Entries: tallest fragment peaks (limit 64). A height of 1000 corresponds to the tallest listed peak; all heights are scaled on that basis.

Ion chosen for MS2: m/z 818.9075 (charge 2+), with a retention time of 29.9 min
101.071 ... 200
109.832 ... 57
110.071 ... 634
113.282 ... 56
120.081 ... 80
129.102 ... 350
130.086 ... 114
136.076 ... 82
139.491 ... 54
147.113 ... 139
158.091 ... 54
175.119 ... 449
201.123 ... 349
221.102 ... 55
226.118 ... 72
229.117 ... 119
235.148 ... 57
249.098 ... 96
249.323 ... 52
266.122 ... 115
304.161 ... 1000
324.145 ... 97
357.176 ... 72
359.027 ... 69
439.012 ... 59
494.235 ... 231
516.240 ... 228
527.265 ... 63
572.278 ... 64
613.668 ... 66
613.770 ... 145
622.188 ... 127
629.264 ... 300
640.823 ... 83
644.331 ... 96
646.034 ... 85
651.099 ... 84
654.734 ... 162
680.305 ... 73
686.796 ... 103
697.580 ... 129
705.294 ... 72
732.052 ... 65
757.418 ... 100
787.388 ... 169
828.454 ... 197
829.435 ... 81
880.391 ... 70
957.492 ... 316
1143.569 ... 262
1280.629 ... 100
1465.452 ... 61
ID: DIQHWEALKPDER
Posterior probability: 0.99
PTMs: none | Molecular formula: C72H109N21O23 | Theoretical neutral mass: 1635.8005 Da | Share of listed intensity explained: 60% | Bond coverage: 10 of 12 | Protein match: Ribonucleoside-diphosphate reductase subunit M2 (Rrm2, P11157) | Location: 113-125 | Protein's organism: Mus musculus
Marked peaks: {"imm Q": 101.071, "imm H": 110.071, "y1-NH3": 158.091, "y1": 175.119, "a2": 201.123, "b2": 229.117, "int. QH": 266.122, "y2": 304.161, "int. HW": 324.145, "b3": 357.176, "b4": 494.235, "y4": 516.240, "y10²⁺": 640.823, "y5": 644.331, "b5": 680.305, "y6": 757.418, "y7": 828.454, "b7": 880.391, "y8": 957.492, "y9": 1143.569, "y10": 1280.629}

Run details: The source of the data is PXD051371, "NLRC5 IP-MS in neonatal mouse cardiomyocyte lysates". The specimen is from Mus musculus. Proteins were digested with trypsin. The instrument was Q Exactive HF, and the fragmentation method was HCD.